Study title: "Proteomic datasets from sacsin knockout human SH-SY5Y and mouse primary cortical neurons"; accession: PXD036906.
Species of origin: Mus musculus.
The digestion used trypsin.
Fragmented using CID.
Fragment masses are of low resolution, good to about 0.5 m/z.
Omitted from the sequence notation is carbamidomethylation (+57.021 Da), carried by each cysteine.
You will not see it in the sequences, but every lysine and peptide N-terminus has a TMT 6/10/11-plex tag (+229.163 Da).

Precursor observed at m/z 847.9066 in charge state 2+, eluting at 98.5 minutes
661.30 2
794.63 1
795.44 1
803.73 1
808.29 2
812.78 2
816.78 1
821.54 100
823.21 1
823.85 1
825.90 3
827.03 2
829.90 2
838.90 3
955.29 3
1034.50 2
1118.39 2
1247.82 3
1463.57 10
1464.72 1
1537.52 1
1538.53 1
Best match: GCTLFFYETDGR
How sure: high
PTMs: only the fixed ones; Error: +0.8 ppm; Measured neutral mass: 1693.799 Da; Residues whose order the peaks leave open: G1-F5, Y7-D10, G11-R12
Assignments: 808.29 b5 | 838.90 precursor-H2O(2+) | 955.29 b6 | 1463.57 b10 | 1464.72 b10 iso1